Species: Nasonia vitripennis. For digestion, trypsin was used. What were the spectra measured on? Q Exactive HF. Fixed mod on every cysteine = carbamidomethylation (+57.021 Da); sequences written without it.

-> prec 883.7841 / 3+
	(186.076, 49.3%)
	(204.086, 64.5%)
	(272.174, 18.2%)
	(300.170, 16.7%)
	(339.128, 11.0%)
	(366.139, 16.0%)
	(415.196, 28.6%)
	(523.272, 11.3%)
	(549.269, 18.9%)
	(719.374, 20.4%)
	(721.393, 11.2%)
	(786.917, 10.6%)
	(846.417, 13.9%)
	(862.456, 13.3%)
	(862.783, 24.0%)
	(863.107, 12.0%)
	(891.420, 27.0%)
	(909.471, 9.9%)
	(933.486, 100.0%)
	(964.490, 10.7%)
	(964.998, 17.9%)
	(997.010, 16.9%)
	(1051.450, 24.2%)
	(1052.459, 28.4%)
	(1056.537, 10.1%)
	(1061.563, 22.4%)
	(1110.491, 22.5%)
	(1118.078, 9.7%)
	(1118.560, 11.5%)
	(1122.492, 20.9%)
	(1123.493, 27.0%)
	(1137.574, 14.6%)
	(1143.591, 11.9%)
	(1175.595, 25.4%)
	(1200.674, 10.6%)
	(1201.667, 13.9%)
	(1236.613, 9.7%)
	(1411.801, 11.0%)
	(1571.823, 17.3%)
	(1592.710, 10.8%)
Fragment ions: 523.272: y5 | 933.486: y9 | 997.010: y18^2+ | 1118.078: y20^2+ | 1175.595: y21^2+ | 300.170: b2 | 415.196: b3 | 1143.591: y21-CH4SO^2+ | 272.174: a2
Ranked matches:
1) IWDLEGKEM[Oxidation]VEELKPDVVSTTSK: probable, 90%
Calculated mass: 2648.3255 Da; Explained intensity: 29%; Bond coverage: 5 of 22; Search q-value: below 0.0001; Observed mass: 2648.330 Da